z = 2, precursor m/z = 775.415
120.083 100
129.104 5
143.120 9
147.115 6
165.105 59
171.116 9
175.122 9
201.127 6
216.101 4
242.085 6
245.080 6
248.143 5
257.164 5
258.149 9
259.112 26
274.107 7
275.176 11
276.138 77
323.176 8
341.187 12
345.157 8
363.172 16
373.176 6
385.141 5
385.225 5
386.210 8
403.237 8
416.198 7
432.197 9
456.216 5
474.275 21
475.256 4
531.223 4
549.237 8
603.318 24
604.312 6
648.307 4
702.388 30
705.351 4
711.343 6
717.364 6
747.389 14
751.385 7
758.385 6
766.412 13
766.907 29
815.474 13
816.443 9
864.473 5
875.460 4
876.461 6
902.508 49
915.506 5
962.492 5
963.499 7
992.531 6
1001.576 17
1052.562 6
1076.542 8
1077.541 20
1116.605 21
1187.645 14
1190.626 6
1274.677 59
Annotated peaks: 120.083 is immonium F | 276.138 is b2 | 1274.677 is y12 | 902.508 is y8 | 702.388 is y6 | 259.112 is b2-NH3 | 603.318 is y5 | 474.275 is y4 | 1116.605 is y10 | 1001.576 is y9 | 363.172 is b3 | 1187.645 is y11 | 815.474 is y7 | 275.176 is y2 | 258.149 is y2-NH3 | 386.210 is y3-NH3 | 403.237 is y3 | 549.237 is b5 | 345.157 is b3-H2O | 1076.542 is b10 | 416.198 is b4-H2O | 274.107 is int SAD | 147.115 is y1 | 373.176 is int SADV | 201.127 is int SI | 248.143 is a2 | 385.225 is y3-H2O | 129.104 is y1-H2O | 257.164 is y2-H2O | 216.101 is int QS | 531.223 is b5-H2O | 648.307 is b6
Putative IDs:
  FQSADVSIVEAQQK | very likely, 90%
PTMs: none
Molecular formula: C67H108N18O24
Cleavages seen: 12 of 13
Precursor neutral mass: 1548.815 Da
Order not shown by the fragments: F1-Q2
Probable second peptide in the scan: GLSTINSGLTEAEQK, 2+, precursor 774.41. Ions: 171.116 is b2 | 475.256 is y4 | 705.351 is y6 | 875.460 is y8 | 962.492 is y9

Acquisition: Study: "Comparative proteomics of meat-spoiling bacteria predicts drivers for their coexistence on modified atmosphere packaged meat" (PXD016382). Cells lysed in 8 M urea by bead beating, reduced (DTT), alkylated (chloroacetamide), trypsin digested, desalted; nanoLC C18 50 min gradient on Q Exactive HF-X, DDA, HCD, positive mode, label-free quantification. Recorded for this sample: material: bacterial cells; medium: meat simulation medium; time: exponential growth phase. Digested with trypsin. Precursors were fragmented using HCD; instrument: Q Exactive HF-X.